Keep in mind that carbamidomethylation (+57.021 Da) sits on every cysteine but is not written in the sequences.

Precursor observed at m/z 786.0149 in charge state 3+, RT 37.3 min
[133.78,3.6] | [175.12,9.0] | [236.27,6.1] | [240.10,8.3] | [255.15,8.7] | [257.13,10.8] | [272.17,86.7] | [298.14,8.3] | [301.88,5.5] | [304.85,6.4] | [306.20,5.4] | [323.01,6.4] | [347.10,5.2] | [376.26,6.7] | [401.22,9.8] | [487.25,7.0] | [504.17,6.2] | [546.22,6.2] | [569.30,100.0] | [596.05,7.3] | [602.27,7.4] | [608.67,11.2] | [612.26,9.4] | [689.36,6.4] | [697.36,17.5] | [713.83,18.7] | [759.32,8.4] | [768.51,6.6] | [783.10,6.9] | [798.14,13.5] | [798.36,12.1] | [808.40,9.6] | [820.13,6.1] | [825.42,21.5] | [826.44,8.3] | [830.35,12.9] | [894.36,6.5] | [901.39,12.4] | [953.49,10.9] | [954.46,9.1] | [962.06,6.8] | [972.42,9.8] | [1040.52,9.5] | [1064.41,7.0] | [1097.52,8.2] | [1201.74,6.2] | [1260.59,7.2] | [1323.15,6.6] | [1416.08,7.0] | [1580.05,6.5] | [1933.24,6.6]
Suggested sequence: (+42.01)-ADADKSEAAAGDDGSQQQPAEPR (99%)
Modified residues: acetylation on the N-terminus | Chemical formula: C93H146N30O42 | Mass error: +0.8 ppm | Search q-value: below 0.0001 | Species: Mus musculus | Precursor neutral mass: 2355.023 Da
Fragment matches: 175.12 is y1, 272.17 is y2, 401.22 is y3, 569.30 is y5, 697.36 is y6, 825.42 is y7, 953.49 is y8, 1040.52 is y9, 1097.52 is y10, 759.32 is b7, 830.35 is b8, 901.39 is b9, 972.42 is b10, 894.36 is b18^2+, 255.15 is y2-NH3, 808.40 is y7-NH3, 612.26 is b6-H2O, 257.13 is internal-QQ, 298.14 is internal-PAE

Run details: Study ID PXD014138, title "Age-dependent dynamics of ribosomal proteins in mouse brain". Derived from Mus musculus. Sample details: strain: CD-1 IGS. The protein sample was treated with trypsin for digestion. The measurements were made on Orbitrap Fusion.